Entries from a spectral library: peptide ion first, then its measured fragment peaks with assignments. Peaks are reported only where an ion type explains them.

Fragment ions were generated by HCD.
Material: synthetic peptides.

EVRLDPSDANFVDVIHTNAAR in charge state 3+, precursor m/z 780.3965
669.342: I = 100 y6
996.522: I = 100 y9
120.081: I = 87 imm. F
613.329: I = 80 b5
1097.523: I = 66 b10
532.283: I = 64 y5
782.427: I = 56 y7
912.443: I = 55 b8
110.071: I = 38 imm. H
1095.589: I = 35 y10
175.119: I = 31 y1
983.481: I = 29 b9
335.175: I = 26 y6++
881.500: I = 24 y8
1458.676: I = 23 b13
595.322: I = 17 b5-H2O
622.799: I = 17 b11++
326.170: I = 17 y6-H2O++
549.265: I = 16 b10++
431.234: I = 15 y4
1244.595: I = 15 b11
492.243: I = 14 b9++
362.172: I = 12 int(FVD)
251.149: I = 12 int(IH)
894.436: I = 12 b8-H2O
201.122: I = 11 a2
651.332: I = 11 y6-H2O
979.495: I = 11 y9-NH3
774.717: I = 10 precursor-NH3+++
1557.748: I = 10 b14
1243.668: I = 9 y11 isotope
1105.563: I = 9 y20++
498.765: I = 9 y9++
797.413: I = 8 b7
300.119: I = 8 int(DPS)
385.218: I = 8 b3
382.713: I = 8 y7-H2O++
186.087: I = 7 int(AN)
1242.664: I = 7 y11
Chance of being right: 0.99

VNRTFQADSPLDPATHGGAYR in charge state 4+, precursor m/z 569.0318
627.814: I = 100 y12++
465.233: I = 99 y9++
418.879: I = 54 y12+++
929.458: I = 43 y9
671.331: I = 36 y13++
522.746: I = 36 y10++
326.171: I = 31 int(PLD)
579.289: I = 29 y11++
728.843: I = 23 y14++
746.394: I = 22 b6
932.458: I = 22 b8
1019.491: I = 21 b9
618.336: I = 20 b5
764.364: I = 15 y15++
373.701: I = 13 b6++
660.323: I = 13 y6
817.433: I = 12 b7
413.203: I = 11 int(DSPL)
1044.489: I = 11 y10
447.888: I = 11 y13+++
564.779: I = 10 precursor-NH3++++
183.149: I = 10 int(PL-CO)
761.373: I = 10 y7
725.351: I = 9 y20+++
456.230: I = 9 y9-H2O++
510.252: I = 9 b9++
720.339: I = 9 y14-NH3++
120.081: I = 8 imm. F
381.187: I = 7 y7++
755.359: I = 7 y15-H2O++
564.529: I = 7 precursor-H2O++++
211.144: I = 7 int(PL)
409.220: I = 6 y3
330.666: I = 6 y6++
365.188: I = 5 b6-NH3++
471.266: I = 5 b4
719.838: I = 5 y14-H2O++
370.221: I = 5 b3
458.219: I = 5 b8-NH3++
789.432: I = 4 a7
274.102: I = 4 int(ADS)
185.092: I = 4 int(SP)
203.066: I = 4 int(DS)
687.338: I = 4 y19+++
590.339: I = 4 a5
Chance of being right: 0.99

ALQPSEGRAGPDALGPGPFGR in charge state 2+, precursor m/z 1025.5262
871.479: I = 100 y9
1179.574: I = 76 b12
712.875: I = 34 y15++
1016.511: I = 28 precursor-H2O++
1720.864: I = 24 y18-NH3
869.432: I = 18 y18++
860.929: I = 17 y18-NH3++
687.358: I = 15 y7
1140.580: I = 14 y12
1211.611: I = 13 y13
175.118: I = 11 y1
101.070: I = 11 imm. Q
157.133: I = 10 a2
630.339: I = 10 y6
839.429: I = 9 b8
1407.703: I = 8 y15-NH3
185.128: I = 8 b2
1420.721: I = 8 b15
313.189: I = 8 b3
670.335: I = 7 y7-NH3
476.258: I = 7 y4
1083.556: I = 6 y11
1363.687: I = 6 b14
613.315: I = 6 y6-NH3
800.433: I = 6 y8
924.959: I = 5 y19-NH3++
1574.801: I = 4 b17
933.480: I = 4 y19++
Chance of being right: 0.99